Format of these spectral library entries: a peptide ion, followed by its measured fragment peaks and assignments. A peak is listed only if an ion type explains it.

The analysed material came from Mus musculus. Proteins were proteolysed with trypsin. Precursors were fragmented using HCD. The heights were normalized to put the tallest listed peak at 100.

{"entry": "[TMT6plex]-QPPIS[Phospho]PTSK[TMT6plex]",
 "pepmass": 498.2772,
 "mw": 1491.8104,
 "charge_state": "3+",
 "mz_array": [230.17,330.23,331.21,358.23,365.72,376.28,445.30,446.28,455.28,463.31,465.62,470.78,519.31,546.34,564.35,637.42,661.41,665.42,730.43,734.44,843.51,940.56],
 "intensity_array": [19,12,2,100,8,15,2,2,9,33,5,4,6,4,31,4,2,5,2,4,5,2],
 "assignment": ["whole tag","a1","y4²⁺","b1","y5-H3PO4²⁺","y1","y2-H2O","y2-NH3","b2","y2","precursor-H3PO4³⁺","y7-H3PO4²⁺","y8-H3PO4²⁺","y3-H2O","y3","a4","y4","b4","y5-H3PO4","b5-H3PO4","y6-H3PO4","y7-H3PO4"]}
Assignment confidence: 99%